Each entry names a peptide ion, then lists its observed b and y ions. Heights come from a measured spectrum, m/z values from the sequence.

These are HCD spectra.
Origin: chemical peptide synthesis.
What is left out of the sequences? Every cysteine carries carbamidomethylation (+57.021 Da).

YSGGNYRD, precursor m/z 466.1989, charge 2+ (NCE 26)
251.103	27	b2
290.146	2	y2
384.667	3	y7^2+
453.209	4	y3
567.252	5	y4
624.274	10	y5
681.295	100	y6
768.327	77	y7

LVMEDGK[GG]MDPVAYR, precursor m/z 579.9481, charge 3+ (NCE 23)
175.119	2	y1
213.160	27	b2
303.174	17	y5^2+
338.182	3	y2
344.200	2	b3
360.687	3	y6^2+
409.219	7	y3
426.208	1	y7^2+
473.243	1	b4
508.288	3	y4
567.252	5	b9^2+
575.787	5	y9^2+
588.270	1	b5
605.341	31	y5
633.301	7	y10^2+
697.822	11	y11^2+
720.367	10	y6
763.342	100	y12^2+
812.877	12	y13^2+
851.408	9	y7
887.429	3	b7
1133.497	5	b9
1150.567	1	y9
1265.594	1	y10

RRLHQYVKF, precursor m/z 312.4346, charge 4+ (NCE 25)
157.108	3	b2^2+
166.086	26	y1
188.456	13	b4^3+
213.650	2	b3^2+
231.142	12	b5^3+
282.180	100	b4^2+
285.496	3	b6^3+
294.181	36	y2
346.209	41	b5^2+
393.250	12	y3
426.294	8	b3
427.741	46	b6^2+
477.275	28	b7^2+
556.313	6	y4

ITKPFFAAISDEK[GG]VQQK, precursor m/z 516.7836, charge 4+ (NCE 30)
147.113	49	y1
215.139	33	b2
275.171	46	y2
367.715	6	b6^2+
372.722	9	y5^2+
403.230	77	y3
437.243	15	y6^2+
438.753	15	b8^2+
494.757	15	y7^2+
502.298	94	y4
538.273	87	y8^2+
574.633	18	y14^3+
587.355	14	b5
594.815	39	y9^2+
617.332	15	y15^3+
630.333	33	y10^2+
651.014	12	y16^3+
665.852	24	y11^2+
734.424	25	b6
739.386	19	y12^2+
744.436	38	y5
805.461	29	b7
812.920	6	y13^2+
861.446	78	y14^2+
873.479	23	y6
876.498	46	b8
988.506	34	y7
1075.538	100	y8
1188.622	10	y9
1191.641	4	b11
1259.659	9	y10
1330.696	4	y11
1477.765	4	y12

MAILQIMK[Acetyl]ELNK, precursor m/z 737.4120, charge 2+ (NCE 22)
147.113	15	y1
203.085	35	b2
261.156	38	y2
316.169	77	b3
374.240	17	y3
429.253	44	b4
503.282	32	y4
523.289	7	y8^2+
557.312	46	b5
579.831	25	y9^2+
607.338	1	b10^2+
636.373	35	y10^2+
670.396	57	b6
671.892	6	y11^2+
673.388	46	y5
801.436	22	b7
804.428	100	y6
917.512	86	y7
971.542	26	b8
1045.571	97	y8
1100.584	25	b9
1158.655	67	y9
1213.668	34	b10
1271.739	12	y10
1327.711	11	b11
1342.776	4	y11

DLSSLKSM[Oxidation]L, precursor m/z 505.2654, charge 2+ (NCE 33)
132.102	12	y1
229.118	80	b2
279.137	7	y2
316.150	12	b3
366.169	17	y3
403.182	1	b4
439.718	2	b8^2+
494.264	46	y4
516.266	1	b5
607.348	29	y5
694.380	35	y6
731.393	4	b7
781.412	100	y7
878.429	3	b8

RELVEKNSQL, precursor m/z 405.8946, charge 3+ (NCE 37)
132.102	29	y1
286.151	77	b2
378.224	2	b6^2+
399.235	100	b3
435.246	10	b7^2+
478.762	9	b8^2+
498.303	40	b4
627.346	58	b5
755.441	19	b6
869.484	1	b7

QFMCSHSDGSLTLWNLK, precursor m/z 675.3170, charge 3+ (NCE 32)
147.113	21	y1
260.197	26	y2
276.134	9	b2
337.205	5	y5^2+
374.240	40	y3
407.175	7	b3
560.319	88	y4
673.403	63	y5
685.857	14	y12^2+
729.373	11	y13^2+
774.451	100	y6
809.388	23	y14^2+
874.908	42	y15^2+
887.535	19	y7
948.443	13	y16^2+
974.567	6	y8
1031.588	17	y9
1146.615	10	y10
1233.647	19	y11

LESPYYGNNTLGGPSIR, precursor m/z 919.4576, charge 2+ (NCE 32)
175.119	10	y1
243.134	20	b2
288.203	2	y2
330.166	4	b3
375.235	2	y3
472.288	9	y4
529.309	16	y5
586.331	47	y6
590.282	3	b5
624.820	5	y12^2+
699.415	19	y7
706.352	4	y13^2+
753.345	2	b6
754.878	39	y14^2+
798.394	13	y15^2+
800.462	19	y8
810.367	2	b7
914.505	18	y9
1028.548	19	y10
1085.570	100	y11
1248.633	73	y12
1411.696	22	y13
1508.749	24	y14
1595.781	10	y15

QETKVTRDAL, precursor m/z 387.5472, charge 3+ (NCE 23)
132.102	33	y1
203.139	5	y2
258.108	4	b2
337.695	9	y6^2+
401.743	28	y7^2+
452.267	56	y8^2+
474.267	23	y4
479.751	4	b8^2+
515.270	12	b9^2+
516.788	21	y9^2+
575.315	100	y5
674.383	42	y6
802.478	2	y7

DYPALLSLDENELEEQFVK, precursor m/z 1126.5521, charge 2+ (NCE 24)
147.113	7	y1
246.181	7	y2
279.098	6	b2
376.150	12	b3
393.250	16	y3
447.187	35	b4
521.308	12	y4
560.271	59	b5
650.351	17	y5
673.356	49	b6
760.388	17	b7
779.393	16	y6
873.472	6	b8
892.477	9	y7
903.462	8	y15^2+
987.507	100	y17^2+
988.499	59	b9
1021.520	7	y8
1069.039	3	y18^2+
1117.541	12	b10
1135.563	14	y9
1231.584	2	b11
1264.606	15	y10
1360.627	4	b12
1379.633	49	y11
1473.711	3	b13
1492.717	26	y12
1579.749	72	y13
1602.753	2	b14
1692.833	34	y14
1731.796	2	b15
1805.917	6	y15
1859.854	2	b16
1876.954	2	y16

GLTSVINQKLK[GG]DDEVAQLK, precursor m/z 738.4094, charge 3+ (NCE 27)
147.113	4	y1
171.113	15	b2
260.197	5	y2
272.160	11	b3
359.193	3	b4
388.255	3	y3
458.261	6	b5
459.293	7	y4
558.361	4	y5
571.345	1	b6
580.301	5	y9^2+
636.843	3	y10^2+
687.404	5	y6
700.891	10	y11^2+
764.920	9	y12^2+
802.430	8	y7
813.446	7	b8
821.942	50	y13^2+
828.434	2	b14^2+
878.484	100	y14^2+
913.486	1	b16^2+
917.457	14	y8
928.018	28	y15^2+
971.534	45	y16^2+
1022.058	45	y17^2+
1054.625	2	b10
1159.595	10	y9
1272.679	6	y10
1400.774	2	y11

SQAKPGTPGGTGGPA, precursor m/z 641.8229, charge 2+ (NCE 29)
187.108	100	y2
216.098	26	b2
244.129	24	y3
287.135	31	b3
301.151	11	y4
402.198	3	y5
415.230	3	b4
613.294	60	y8
670.352	30	b7
824.426	3	b9
868.416	50	y11
881.448	13	b10
982.495	15	b11
996.511	13	y12
1039.517	17	b12
1067.548	23	y13
1096.538	76	b13